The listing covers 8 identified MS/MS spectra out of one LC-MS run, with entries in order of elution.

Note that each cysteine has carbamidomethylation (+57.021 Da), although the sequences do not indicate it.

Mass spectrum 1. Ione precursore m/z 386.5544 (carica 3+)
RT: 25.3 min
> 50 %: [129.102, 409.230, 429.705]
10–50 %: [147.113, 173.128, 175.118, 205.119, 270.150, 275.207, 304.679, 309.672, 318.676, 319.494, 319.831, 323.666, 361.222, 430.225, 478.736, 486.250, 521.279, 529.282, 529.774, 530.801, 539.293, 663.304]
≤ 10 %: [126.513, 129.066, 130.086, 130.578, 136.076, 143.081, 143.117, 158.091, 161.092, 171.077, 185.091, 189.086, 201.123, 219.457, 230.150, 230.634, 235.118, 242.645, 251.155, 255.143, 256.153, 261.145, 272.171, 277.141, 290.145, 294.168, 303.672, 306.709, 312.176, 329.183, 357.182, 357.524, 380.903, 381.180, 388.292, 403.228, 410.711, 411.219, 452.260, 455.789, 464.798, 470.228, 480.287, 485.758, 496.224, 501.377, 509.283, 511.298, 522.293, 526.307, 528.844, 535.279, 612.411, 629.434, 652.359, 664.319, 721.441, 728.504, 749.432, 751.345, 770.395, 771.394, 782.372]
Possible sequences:
- PTRPSPLPHR - confident, 99%
Monoisotopic mass: 1156.6465 Da; Intensity explained: 32%; Bonds covered: 7 of 9; Protein match: KH domain-containing, RNA-binding, signal transduction-associated protein 1 (Khdrbs1, G3H953); Peptide ends: one end was not made by the enzyme; Stretches of unproven order: T2-P4
Peak assignments:
175.118  y1 +R
312.176  y2 +H
409.230  y3 +P
205.119  y3++
530.801  y9++
452.260  b4
539.293  b5 +S
270.150  b5++
318.676  b6++ +P
749.432  b7 +L
158.091  y1-NH3
294.168  y2-H2O
522.293  y9-NH3++
521.279  b5-H2O
261.145  b5-H2O++
309.672  b6-H2O++
511.298  a5

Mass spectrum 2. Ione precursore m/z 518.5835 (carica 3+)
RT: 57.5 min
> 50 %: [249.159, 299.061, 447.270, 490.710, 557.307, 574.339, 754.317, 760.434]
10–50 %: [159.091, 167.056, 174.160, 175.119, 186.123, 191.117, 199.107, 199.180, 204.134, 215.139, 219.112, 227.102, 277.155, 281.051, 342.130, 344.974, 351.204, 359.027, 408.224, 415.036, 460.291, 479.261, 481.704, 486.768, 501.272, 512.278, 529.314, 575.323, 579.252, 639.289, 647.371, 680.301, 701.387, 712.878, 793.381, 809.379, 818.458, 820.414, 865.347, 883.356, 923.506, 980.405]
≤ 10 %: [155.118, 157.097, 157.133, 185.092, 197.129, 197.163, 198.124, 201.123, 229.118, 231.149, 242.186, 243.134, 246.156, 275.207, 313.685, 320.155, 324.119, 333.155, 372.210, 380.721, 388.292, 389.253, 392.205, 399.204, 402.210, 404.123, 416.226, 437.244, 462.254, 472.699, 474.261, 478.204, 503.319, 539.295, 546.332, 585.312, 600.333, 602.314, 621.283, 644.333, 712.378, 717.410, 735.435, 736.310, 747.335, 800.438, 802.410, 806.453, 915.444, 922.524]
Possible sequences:
- KIFANPEDCAGFGK - confident, 99%
Monoisotopic mass: 1552.7344 Da; Intensity explained: 36%; Bonds covered: 11 of 13; Peptide ends: one end was not made by the enzyme; Stretches of unproven order: K1-I2, G13-K14
Peak assignments:
204.134  y2 +GK
351.204  y3 +F
408.224  y4 +G
479.261  y5 +A
639.289  y6 +C
754.317  y7 +D
883.356  y8 +E
980.405  y9 +P
490.710  y9++
242.186  b2 +KI
389.253  b3 +F
460.291  b4 +A
574.339  b5 +N
800.438  b7 +PE
915.444  b8 +D
736.310  y7-H2O
865.347  y8-H2O
481.704  y9-H2O++
186.123  b3-H2O++
557.307  b5-NH3
392.205  b7-NH3++
324.119  internal-PED-H2O
333.155  internal-FAN
342.130  internal-PED
404.123  internal-DCAG

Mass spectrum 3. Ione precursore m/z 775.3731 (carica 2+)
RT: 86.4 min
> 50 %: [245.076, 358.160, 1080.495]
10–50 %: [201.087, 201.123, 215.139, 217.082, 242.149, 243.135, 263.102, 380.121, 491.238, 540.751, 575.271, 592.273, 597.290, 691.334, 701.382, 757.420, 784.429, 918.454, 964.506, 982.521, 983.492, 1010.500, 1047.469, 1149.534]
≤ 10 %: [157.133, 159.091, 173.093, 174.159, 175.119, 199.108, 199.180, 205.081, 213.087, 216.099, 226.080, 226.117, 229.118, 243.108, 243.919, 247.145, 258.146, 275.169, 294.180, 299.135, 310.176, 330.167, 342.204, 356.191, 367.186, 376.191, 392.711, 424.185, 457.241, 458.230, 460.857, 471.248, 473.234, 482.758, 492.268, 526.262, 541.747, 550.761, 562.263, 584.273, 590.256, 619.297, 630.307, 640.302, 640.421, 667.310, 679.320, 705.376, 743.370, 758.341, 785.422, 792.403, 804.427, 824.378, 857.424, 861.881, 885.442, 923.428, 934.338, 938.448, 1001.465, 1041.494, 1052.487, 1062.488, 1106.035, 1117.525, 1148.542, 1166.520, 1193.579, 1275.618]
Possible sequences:
- AELSPEMISSGSWR - fairly confident, 90%
Monoisotopic mass: 1548.7242 Da; Intensity explained: 9%; Bonds covered: 7 of 13; Protein match: Phenylalanine--tRNA ligase alpha subunit (Farsa, G3HCX7); Peptide ends: one end was not made by the enzyme; Stretches of unproven order: A1-E2, L3-S4, S9-W13
Peak assignments:
175.119  y1 +R
679.320  y6
792.403  y7 +I
923.428  y8 +M
1052.487  y9 +E
1149.534  y10 +P
575.271  y10++
201.087  b2 +AE
758.341  b7
173.093  a2
159.091  imm(W)

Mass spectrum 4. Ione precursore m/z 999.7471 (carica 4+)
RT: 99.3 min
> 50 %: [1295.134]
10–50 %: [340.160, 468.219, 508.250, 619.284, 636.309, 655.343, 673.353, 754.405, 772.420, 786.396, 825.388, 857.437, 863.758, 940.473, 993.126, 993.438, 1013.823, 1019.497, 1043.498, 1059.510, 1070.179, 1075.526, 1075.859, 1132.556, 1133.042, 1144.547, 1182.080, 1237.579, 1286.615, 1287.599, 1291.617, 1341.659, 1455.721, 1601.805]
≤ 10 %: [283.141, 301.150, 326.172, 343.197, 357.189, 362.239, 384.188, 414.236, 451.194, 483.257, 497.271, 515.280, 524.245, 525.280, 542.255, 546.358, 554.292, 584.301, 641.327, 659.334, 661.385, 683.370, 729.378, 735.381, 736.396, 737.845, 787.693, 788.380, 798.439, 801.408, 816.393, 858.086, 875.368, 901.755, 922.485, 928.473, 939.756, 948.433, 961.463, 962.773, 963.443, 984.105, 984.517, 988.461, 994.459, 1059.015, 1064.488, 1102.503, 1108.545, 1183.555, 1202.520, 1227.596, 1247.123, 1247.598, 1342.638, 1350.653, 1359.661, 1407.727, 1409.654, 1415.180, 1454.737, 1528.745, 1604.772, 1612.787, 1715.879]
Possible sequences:
- LSAAATSAVPAPNQQPEVFCNQIFINNEWHDAISKK - confident, 99%
Monoisotopic mass: 3994.9636 Da; Intensity explained: 57%; Bonds covered: 19 of 35; Protein match: aldehyde dehydrogenase (NAD(+)) (Aldh2, A0A3L7HPN8); Peptide ends: one end was not made by the enzyme; Stretches of unproven order: L1-A4, S7-A8, P10-A11, P12-Q15, P16-E17, C20-I23, N27-E28, A32-I33, S34-K36
Peak assignments:
362.239  y3 +SKK
546.358  y5 +AI
661.385  y6 +D
798.439  y7 +H
984.517  y8 +W
1227.596  y10 +NE
1341.659  y11 +N
1454.737  y12 +I
1601.805  y13 +F
801.408  y13++
1059.015  y17++
1132.556  y18++ +F
1182.080  y19++ +V
788.380  y19+++
1295.134  y21++ +PE
863.758  y21+++
1528.745  y25++
1019.497  y25+++
1612.787  y27++ +PA
1075.526  y27+++
1108.545  y28+++ +V
343.197  b4
414.236  b5 +A
515.280  b6 +T
673.353  b8 +SA
772.420  b9 +V
1407.727  b15
1237.579  y20-H2O++
1286.615  y21-NH3++
1350.653  y22-NH3++
497.271  b6-H2O
584.301  b7-H2O
655.343  b8-H2O
754.405  b9-H2O
922.485  b11-H2O
1715.879  b18-NH3
283.141  internal-APN
301.150  internal-SAAA
326.172  internal-PEV
340.160  internal-PNQ
468.219  internal-PNQQ
508.250  internal-PAPNQ
636.309  internal-PAPNQQ
1059.510  y17++ 13C
1075.859  y27+++ 13C

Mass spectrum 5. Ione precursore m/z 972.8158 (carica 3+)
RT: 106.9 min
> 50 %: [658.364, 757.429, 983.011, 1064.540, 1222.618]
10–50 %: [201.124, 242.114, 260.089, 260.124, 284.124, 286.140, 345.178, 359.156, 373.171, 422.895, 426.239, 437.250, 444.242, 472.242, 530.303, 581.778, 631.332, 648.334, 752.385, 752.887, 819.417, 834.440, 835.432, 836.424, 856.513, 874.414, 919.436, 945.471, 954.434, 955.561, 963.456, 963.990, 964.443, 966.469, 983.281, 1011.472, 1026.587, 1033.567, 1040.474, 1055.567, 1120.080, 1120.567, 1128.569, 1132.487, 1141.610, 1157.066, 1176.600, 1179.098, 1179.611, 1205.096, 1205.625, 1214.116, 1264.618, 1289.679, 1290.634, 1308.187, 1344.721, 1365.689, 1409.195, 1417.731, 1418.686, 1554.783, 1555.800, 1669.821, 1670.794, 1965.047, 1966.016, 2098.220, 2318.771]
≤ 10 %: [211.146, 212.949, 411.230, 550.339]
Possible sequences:
- VSDGISTQYPVVDHEFDAVVVGAGGAGLR as its M+1 isotope - fairly confident, 90%
Monoisotopic mass: 2914.4461 Da; Intensity explained: 54%; Bonds covered: 16 of 28; Stretches of unproven order: V1-G4, P10-V12, E15-F16, G22-A23, G24-R29
Peak assignments:
530.303  y6
658.364  y8 +GA
757.429  y9 +V
856.513  y10 +V
955.561  y11 +V
1026.587  y12 +A
1141.610  y13 +D
1417.731  y15 +EF
1554.783  y16 +H
1669.821  y17 +D
835.432  y17++
1965.047  y20 +PVV
983.011  y20++
1064.540  y21++ +Y
1128.569  y22++ +Q
1179.098  y23++ +T
1222.618  y24++ +S
359.156  b4
472.242  b5 +I
1120.080  y22-NH3++
1214.116  y24-NH3++
284.124  b3-H2O
1120.567  b21-H2O++
444.242  a5
966.469  prec-H2O+++
201.124  internal-IS
260.089  internal-SDG
286.140  internal-DGI
373.171  internal-SDGI

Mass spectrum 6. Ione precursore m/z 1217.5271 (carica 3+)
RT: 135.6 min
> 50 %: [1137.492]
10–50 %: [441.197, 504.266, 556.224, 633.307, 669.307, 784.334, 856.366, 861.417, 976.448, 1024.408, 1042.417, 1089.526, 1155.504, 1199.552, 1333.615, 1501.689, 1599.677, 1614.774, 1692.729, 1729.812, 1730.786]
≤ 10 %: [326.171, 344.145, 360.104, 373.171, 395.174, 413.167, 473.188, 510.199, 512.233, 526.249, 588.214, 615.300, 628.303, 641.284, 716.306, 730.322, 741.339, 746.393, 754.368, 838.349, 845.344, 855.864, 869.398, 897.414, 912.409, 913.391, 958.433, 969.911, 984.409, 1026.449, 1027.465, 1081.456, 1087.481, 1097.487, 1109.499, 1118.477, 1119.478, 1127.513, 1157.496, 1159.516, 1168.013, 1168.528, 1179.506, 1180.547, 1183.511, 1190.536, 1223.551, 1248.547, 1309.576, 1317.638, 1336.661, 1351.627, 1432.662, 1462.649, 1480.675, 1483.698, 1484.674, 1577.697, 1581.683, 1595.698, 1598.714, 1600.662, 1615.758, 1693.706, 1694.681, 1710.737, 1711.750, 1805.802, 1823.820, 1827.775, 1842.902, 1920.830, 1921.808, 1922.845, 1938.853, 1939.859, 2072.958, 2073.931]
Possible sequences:
- EPWDGRDGELPVEDDIDLS[Phospho]DVELDDLEKDEL - confident, 98%
Monoisotopic mass: 3649.5720 Da; Intensity explained: 77%; Bonds covered: 20 of 30; Stretches of unproven order: E1-R6, P11-V12, V21-E22, K28-L31
Peak assignments:
504.266  y4
633.307  y5 +E
746.393  y6 +L
861.417  y7 +D
976.448  y8 +D
1089.526  y9 +L
1317.638  y11 +VE
1432.662  y12 +D
1599.677  y13 +S[Phospho]
1827.775  y15 +DL
1248.547  y21++
741.339  b6
856.366  b7 +D
913.391  b8 +G
1042.417  b9 +E
1155.504  b10 +L
1351.627  b12 +PV
1480.675  b13 +E
1595.698  b14 +D
1710.737  b15 +D
855.864  b15++
1823.820  b16 +I
912.409  b16++
1938.853  b17 +D
969.911  b17++
1026.449  b18++ +L
615.300  y5-H2O
958.433  y8-H2O
1501.689  y13-H3PO4
1581.683  y13-H2O
1614.774  y14-H3PO4
1729.812  y15-H3PO4
1842.902  y16-H3PO4
1922.845  y16-H2O
2072.958  y18-H3PO4
1199.552  y21-H3PO4++
1484.674  y26-H3PO4++
395.174  b3-H2O
510.199  b4-H2O
838.349  b7-H2O
1024.408  b9-H2O
1137.492  b10-H2O
1333.615  b12-H2O
1462.649  b13-H2O
1577.697  b14-H2O
1692.729  b15-H2O
1693.706  b15-NH3
1805.802  b16-H2O
1920.830  b17-H2O
1921.808  b17-NH3
1118.477  b20-H3PO4++
1168.013  b21-H3PO4++
1127.513  a10
326.171  internal-PVE
344.145  internal-VED
360.104  internal-EDD
373.171  internal-EKD
441.197  internal-PVED
473.188  internal-EDDI
556.224  internal-PVEDD
669.307  internal-PVEDDI
1711.750  b15 13C
1939.859  b17 13C

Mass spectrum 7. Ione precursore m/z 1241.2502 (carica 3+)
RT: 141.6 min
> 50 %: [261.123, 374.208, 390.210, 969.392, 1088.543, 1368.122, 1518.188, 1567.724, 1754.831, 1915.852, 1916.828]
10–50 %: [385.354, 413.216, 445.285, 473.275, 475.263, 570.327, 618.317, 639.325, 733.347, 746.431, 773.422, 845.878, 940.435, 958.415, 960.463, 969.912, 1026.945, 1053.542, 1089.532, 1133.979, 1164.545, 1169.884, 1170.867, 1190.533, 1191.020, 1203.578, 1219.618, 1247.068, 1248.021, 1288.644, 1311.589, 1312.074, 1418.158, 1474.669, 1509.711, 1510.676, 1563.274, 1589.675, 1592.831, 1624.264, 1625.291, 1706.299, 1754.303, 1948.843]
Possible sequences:
- TLPYLVSNVIELLDVDPNDQEEDGANIDLDSQR, carrying a sodium ion in place of a proton (+21.982 Da) at an undetermined site - fairly confident, 90%
Protein match: Proteasome (prosome, macropain) 26S subunit, ATPase 3 (Psmc3, A0A8C2QDK8)
Peak assignments:
390.210  y3 +SQR
618.317  y5 +LD
733.347  y6 +D
960.463  y8 +NI
1088.543  y10 +GA
1203.578  y11 +D
1589.675  y14 +QEE
1915.852  y17 +PND
958.415  y17++
1133.979  y20++ +D[Cation:Na]VD
1190.533  y21++ +L
1247.068  y22++ +L
1311.589  y23++ +E
1368.122  y24++ +I
1474.669  y26++ +NV
1518.188  y27++ +S
1567.724  y28++ +V
1624.264  y29++ +L
1754.303  y31++ +PY
1169.884  y31+++
475.263  b4
1592.831  b14
570.327  b5-H2O
261.123  internal-PY
374.208  internal-LPY
473.275  internal-PYLV

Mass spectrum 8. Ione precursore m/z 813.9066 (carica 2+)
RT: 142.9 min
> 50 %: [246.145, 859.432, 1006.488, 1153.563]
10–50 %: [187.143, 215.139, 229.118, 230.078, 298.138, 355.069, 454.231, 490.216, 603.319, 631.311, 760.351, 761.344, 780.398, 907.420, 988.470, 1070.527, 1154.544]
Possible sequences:
- VPEGAYLEFFIDNI - fairly confident, 90%
Monoisotopic mass: 1625.7977 Da; Intensity explained: 56%; Bonds covered: 5 of 13; Peptide ends: one end was not made by the enzyme; Stretches of unproven order: V1-A5, Y6-E8, I11-D12, N13-I14
Peak assignments:
246.145  y2 +NI
454.231  b5
859.432  b8 +YLE
1006.488  b9 +F
1153.563  b10 +F
229.118  y2-NH3
603.319  y5-H2O
988.470  b9-H2O
230.078  internal-DN
631.311  internal-PEGAYL

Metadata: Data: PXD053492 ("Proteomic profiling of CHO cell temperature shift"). Sample from Cricetulus griseus. Conditions of this sample: strain: CHO-K1 (monoclonal antibody producing); material: cells; medium: SFM-II; treatment: 37 °C (no shift). Cleaved with trypsin. Recorded with HCD fragmentation (instrument: Orbitrap Eclipse).